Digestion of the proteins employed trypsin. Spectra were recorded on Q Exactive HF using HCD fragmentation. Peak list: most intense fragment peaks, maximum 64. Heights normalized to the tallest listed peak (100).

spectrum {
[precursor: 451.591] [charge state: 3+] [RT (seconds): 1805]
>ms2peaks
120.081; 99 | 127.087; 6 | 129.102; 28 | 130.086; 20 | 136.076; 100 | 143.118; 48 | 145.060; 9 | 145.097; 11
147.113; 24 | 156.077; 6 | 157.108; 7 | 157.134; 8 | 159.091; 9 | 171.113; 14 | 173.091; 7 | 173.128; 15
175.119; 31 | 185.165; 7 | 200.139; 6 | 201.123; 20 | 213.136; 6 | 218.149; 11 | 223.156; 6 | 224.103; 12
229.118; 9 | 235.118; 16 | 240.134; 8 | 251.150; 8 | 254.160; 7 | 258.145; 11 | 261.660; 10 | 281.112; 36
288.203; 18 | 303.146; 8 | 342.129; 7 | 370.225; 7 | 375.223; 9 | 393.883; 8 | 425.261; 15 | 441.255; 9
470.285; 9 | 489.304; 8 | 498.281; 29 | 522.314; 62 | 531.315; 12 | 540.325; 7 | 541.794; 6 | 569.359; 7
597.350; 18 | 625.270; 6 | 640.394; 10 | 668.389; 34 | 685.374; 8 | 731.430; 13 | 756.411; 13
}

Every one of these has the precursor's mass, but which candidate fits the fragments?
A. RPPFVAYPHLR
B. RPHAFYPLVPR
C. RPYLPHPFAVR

Answer: A

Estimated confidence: confident, 99%
Identified fragments: imm. F = 120.081, imm. Y = 136.076, internal VA-CO = 143.118, y1-H2O = 157.108, internal VA = 171.113, y1 = 175.119, y3 2+ = 213.136, internal HL-CO = 223.156, internal PH = 235.118, internal HL = 251.150, b2 = 254.160, y4 2+ = 261.660, y2 = 288.203, y3 = 425.261, a4 = 470.285, b4 = 498.281, y4 = 522.314, y9-NH3 2+ = 541.794, a5 = 569.359, b5 = 597.350, a6 = 640.394, b6 = 668.389, y5 = 685.374, y6 = 756.411